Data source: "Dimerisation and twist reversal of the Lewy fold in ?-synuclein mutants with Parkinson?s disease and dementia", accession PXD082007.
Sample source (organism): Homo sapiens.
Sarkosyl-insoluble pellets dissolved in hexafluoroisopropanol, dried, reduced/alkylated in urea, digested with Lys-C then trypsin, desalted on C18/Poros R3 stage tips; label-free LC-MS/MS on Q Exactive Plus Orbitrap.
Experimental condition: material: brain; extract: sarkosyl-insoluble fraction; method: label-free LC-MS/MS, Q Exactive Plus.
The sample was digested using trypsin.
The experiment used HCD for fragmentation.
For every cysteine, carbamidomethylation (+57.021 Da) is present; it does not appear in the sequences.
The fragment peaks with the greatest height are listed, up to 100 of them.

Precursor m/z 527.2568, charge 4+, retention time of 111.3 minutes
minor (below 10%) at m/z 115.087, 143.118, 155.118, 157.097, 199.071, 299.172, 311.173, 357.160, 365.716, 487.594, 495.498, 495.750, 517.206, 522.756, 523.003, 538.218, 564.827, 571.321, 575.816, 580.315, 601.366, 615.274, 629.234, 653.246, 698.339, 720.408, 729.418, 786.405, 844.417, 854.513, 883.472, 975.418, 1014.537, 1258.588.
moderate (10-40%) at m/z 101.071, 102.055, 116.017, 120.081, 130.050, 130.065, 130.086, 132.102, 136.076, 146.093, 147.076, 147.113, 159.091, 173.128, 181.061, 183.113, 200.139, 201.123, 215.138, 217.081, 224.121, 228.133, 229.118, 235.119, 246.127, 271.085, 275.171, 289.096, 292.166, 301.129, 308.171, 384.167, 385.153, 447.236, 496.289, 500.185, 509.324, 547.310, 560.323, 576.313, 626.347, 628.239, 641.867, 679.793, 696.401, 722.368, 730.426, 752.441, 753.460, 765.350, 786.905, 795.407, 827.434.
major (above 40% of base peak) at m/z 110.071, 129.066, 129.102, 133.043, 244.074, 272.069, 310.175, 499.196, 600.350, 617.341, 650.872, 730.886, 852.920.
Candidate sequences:
1. QCIDECTARIEIGLHYK, very strong
PTMs: only the fixed ones
Matched intensity: 62%
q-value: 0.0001
Protein's organism: Homo sapiens
Neutral mass: 2104.998 Da
Peak identities:
y11^2+: 650.872
y1-H2O: 129.102
b2-NH3: 272.069
H immonium: 110.071
y12^2+: 730.886
y5: 617.341
y14^2+: 852.920
b4-H2O: 499.196
y10^2+: 600.350
C(cam) immonium: 133.043
y2: 310.175
E immonium: 102.055
b11-H2O^2+: 679.793
y3: 447.236
y1: 147.113
Y immonium: 136.076
y13^2+: 795.407
y6: 730.426
int ID-CO: 201.123
b5-H2O: 628.239
int GLH: 308.171
a1: 101.071
y1-NH3: 130.086
y2-NH3^2+: 147.076
int HY: 301.129
b2-H2O: 271.085
b4-NH3: 500.185
b2: 289.096
y11-H2O^2+: 641.867
int ID: 229.118
y12-NH3^2+: 722.368
b3-NH3: 385.153
y3^2+: 224.121
y4: 560.323
b3-H2O: 384.167
y13-H2O^2+ 13C: 786.905
y2-H2O: 292.166
y13-H2O^2+: 786.405
y12^3+: 487.594
y9^2+: 564.827
y6^2+: 365.716
prec-H2O^4+: 522.756
b4: 517.206
b10-H2O^2+: 615.274
prec-NH3^4+: 523.003
y14-NH3^2+: 844.417